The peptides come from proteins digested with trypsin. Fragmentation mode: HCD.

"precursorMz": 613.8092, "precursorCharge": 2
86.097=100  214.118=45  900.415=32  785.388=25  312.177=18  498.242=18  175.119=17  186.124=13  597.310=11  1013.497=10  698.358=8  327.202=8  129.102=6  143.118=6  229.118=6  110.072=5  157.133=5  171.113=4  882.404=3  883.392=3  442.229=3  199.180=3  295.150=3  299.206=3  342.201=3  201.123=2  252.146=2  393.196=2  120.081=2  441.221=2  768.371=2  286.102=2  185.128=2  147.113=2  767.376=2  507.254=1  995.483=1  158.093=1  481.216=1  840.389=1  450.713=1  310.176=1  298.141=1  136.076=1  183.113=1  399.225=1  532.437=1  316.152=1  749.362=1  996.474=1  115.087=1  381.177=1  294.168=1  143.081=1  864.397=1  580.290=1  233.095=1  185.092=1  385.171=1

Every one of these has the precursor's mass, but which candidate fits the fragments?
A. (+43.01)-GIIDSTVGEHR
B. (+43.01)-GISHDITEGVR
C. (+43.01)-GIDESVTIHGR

Answer: A, (+43.01)-GIIDSTVGEHR. b and y ions that find a matching peak: 15 for A, 5 for B and 6 for C.

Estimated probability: 0.99
Annotation: imm L/I at 86.097, imm H at 110.072, y1-NH3 at 158.093, y1 at 175.119, TV-H2O internal at 183.113, a2 at 186.124, TV internal at 201.123, b2 at 214.118, ID internal at 229.118, y2-H2O at 294.168, y2-NH3 at 295.150, IDS-H2O internal at 298.141, a3 at 299.206, y2 at 312.177, IDS internal at 316.152, b3 at 327.202, IID internal at 342.201, y7 2+ at 393.196, y3 at 441.221, b4 at 442.229, y8 2+ at 450.713, y4-NH3 at 481.216, y4 at 498.242, y9 2+ at 507.254, y5 at 597.310, y6 at 698.358, y7-H2O at 767.376, y7 at 785.388, y8-H2O at 882.404, y8-NH3 at 883.392, y8 at 900.415, y9-H2O at 995.483, y9-NH3 at 996.474, y9 at 1013.497